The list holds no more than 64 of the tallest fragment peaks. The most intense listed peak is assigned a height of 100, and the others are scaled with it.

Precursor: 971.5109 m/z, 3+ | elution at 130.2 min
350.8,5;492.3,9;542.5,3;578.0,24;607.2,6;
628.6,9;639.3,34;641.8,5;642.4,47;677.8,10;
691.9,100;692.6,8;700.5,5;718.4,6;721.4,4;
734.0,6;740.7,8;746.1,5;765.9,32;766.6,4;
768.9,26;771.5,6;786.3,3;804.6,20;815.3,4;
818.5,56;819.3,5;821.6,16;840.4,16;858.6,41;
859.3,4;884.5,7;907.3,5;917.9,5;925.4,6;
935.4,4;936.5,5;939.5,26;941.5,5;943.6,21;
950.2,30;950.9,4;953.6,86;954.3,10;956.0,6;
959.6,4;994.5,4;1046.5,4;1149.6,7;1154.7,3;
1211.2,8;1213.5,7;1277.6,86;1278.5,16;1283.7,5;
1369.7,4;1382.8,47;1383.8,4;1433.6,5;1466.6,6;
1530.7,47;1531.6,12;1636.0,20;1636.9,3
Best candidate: [TMT6plex]-K[TMT6plex]IPLEDEVPGVPGEM[Oxidation]EPEPGYR
Match confidence: confident, 99%
Alternative assignments: -
Matched intensity: 59%; Cleavages seen: 11 of 21; Protein's organism: Homo sapiens
Fragment ions:
492.3 y4
718.4 y6
994.5 y8
1277.6 y11
639.3 y11²⁺
1433.6 y13
1530.7 y14
765.9 y14²⁺
815.3 y15²⁺
700.5 b2
1154.7 b6
578.0 b6²⁺
1283.7 b7
642.4 b7²⁺
1382.8 b8
691.9 b8²⁺
740.7 b9²⁺
768.9 b10²⁺
1636.0 b11
818.5 b11²⁺
1211.2 b18²⁺
1369.7 b21²⁺
1278.5 y11 iso1
1383.8 b8 iso1
1531.6 y14 iso1
1636.9 b11 iso1

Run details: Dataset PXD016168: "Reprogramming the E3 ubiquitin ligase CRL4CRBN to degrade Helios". Derived from Homo sapiens. Enzyme used for proteolysis: trypsin. The instrument was Orbitrap Fusion Lumos, and the fragmentation method was CID. Fragments were measured at unit resolution, so match them within 0.5 m/z.